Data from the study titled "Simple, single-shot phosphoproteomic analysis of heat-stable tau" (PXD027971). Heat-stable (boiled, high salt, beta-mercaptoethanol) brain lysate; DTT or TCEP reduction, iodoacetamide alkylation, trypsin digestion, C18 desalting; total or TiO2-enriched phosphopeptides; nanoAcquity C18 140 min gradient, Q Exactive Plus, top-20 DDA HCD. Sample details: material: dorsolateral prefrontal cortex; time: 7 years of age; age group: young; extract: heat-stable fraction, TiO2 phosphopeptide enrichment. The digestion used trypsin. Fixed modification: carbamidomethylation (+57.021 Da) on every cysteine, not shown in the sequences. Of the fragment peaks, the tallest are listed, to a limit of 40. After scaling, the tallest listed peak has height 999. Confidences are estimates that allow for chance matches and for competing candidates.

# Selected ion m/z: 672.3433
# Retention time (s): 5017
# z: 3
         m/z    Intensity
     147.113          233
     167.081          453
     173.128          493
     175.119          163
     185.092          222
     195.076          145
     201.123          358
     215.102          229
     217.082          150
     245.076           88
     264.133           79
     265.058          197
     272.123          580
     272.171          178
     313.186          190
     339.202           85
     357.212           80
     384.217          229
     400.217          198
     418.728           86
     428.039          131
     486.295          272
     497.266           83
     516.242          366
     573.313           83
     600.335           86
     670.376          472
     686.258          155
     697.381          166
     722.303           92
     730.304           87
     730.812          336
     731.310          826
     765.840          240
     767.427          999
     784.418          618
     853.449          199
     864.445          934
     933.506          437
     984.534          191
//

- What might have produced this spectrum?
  {"LSPSKSPSLSPS[Phospho]PPSPLEK": "99%"}

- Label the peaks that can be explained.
  y1: 147.113
SP-H2O internal: 167.081
a2: 173.128
SP internal: 185.092
b2: 201.123
PS[Phospho] internal: 265.058
SPS internal: 272.123
PSK internal: 313.186
y7++: 384.217
SPSK internal: 400.217
y8-H3PO4++: 418.728
y4: 486.295
y9++: 516.242
b6: 600.335
y6: 670.376
b7: 697.381
y7: 767.427
b8: 784.418
y9-H3PO4: 933.506
b10: 984.534

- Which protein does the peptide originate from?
  Microtubule-associated protein 1B (EGK_16567, G7MU92, Macaca mulatta), residues 1251 to 1269 (not unique: other genes encoding it, 1).

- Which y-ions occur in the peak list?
  y1, y4, y6, y7 and y9.

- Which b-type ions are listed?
  b2, b6, b7, b8 and b10.